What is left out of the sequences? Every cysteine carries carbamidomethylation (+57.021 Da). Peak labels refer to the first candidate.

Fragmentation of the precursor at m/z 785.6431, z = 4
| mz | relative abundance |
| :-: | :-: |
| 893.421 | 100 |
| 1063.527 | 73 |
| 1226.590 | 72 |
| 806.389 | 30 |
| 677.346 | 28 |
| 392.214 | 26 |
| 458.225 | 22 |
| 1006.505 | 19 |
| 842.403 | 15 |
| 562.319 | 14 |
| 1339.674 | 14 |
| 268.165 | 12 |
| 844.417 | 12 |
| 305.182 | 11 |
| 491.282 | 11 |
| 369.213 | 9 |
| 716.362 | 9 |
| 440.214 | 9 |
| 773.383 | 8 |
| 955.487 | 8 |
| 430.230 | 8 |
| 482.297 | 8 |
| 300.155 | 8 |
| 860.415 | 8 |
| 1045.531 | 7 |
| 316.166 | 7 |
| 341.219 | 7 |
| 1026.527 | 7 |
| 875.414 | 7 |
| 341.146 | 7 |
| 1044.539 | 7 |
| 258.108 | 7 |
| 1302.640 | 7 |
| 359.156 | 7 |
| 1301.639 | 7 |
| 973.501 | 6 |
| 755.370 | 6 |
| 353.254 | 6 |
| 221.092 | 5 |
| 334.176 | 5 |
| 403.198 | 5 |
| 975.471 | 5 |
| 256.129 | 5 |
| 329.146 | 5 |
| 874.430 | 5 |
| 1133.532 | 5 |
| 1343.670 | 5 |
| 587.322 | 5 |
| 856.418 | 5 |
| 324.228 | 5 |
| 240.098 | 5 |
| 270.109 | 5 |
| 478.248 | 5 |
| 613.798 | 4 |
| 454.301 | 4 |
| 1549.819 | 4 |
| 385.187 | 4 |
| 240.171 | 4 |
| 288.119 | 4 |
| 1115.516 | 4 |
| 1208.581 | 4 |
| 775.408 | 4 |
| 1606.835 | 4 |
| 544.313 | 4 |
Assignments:
internal YG: 221.092
internal EQ-H2O: 240.098
internal GTP: 256.129
internal EQ: 258.108
internal GPL: 268.165
internal EGT-H2O: 270.109
internal EGT: 288.119
b3: 300.155
y3: 305.182
internal PFA: 316.166
internal PLI: 324.228
internal AEQ: 329.146
internal IYG: 334.176
internal TGPL: 369.213
y4: 392.214
internal GTPF: 403.198
a5: 430.230
b5-H2O: 440.214
b5: 458.225
y5: 491.282
y6-H2O: 544.313
y6: 562.319
internal PFASLA: 587.322
y12²⁺: 613.798
y7: 677.346
b8-H2O: 755.370
b8: 773.383
y15²⁺: 775.408
y8: 806.389
b9-H2O: 842.403
b9: 860.415
y9-H2O: 875.414
y9: 893.421
b10-H2O: 955.487
b10: 973.501
y19-NH3²⁺: 975.471
y10: 1006.505
b11-H2O: 1026.527
b11: 1044.539
y11: 1063.527
y12-H2O: 1208.581
y12: 1226.590
b13: 1301.639
b13 isotope: 1302.640
y13: 1339.674
y15: 1549.819
y16: 1606.835
Best candidate: AVEGTPFASLAEQMTGPLIYGISEDAVSSAK
Certainty: near certain, 99%
Modified residues: none
Calculated mass: 3138.5431 Da
Mass error: +0.1 ppm
Explained intensity: 86%
Taxon: Cupriavidus necator
Observed mass: 3138.543 Da
Stretches of unproven order: A1-E3, G4-T5, P6-A8, E12-Q13, M14-T15, P17-L18, S29-K31

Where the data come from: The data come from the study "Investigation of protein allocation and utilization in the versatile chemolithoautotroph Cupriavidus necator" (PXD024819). Sample: Cupriavidus necator H16. Experimental condition: strain: H16 (DSM 428); genome: GCA_000009285.2; material: whole cells; setting: chemostat steady state; medium: minimal medium, ammonium limitation (fructose carbon source); dilution rate: 0.25 per hour. Proteins were proteolysed with trypsin. MS/MS on Q Exactive HF, fragmentation by HCD.